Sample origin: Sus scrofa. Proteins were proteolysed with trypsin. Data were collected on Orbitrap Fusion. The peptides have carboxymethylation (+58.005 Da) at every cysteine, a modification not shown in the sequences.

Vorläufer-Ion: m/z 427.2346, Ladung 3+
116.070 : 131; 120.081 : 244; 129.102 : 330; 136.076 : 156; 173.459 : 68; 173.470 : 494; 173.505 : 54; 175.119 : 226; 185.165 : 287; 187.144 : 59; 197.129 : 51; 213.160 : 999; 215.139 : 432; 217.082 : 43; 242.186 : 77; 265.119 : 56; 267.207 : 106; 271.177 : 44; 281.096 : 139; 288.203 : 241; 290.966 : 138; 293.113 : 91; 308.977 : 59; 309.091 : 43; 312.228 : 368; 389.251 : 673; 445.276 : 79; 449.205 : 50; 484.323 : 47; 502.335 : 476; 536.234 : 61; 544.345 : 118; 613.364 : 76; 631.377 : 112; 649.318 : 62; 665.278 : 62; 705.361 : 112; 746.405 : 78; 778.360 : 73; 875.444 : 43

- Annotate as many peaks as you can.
  y_1 175.12
y_2 288.20
y_3 389.25
y_4 502.34
y_5 631.38
y_6 746.41
y_7 875.44
b_2 242.19
b_5 649.32
b_6 778.36
y_2-NH3 271.18
y_4-H2O 484.32
y_5-H2O 613.36
internal KYEN[Deamidated] 536.23
imm. Y 136.08

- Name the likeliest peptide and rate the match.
  LKYEN[Deamidated]ELTLR
Confidence: 0.99
Lower-ranked matches: none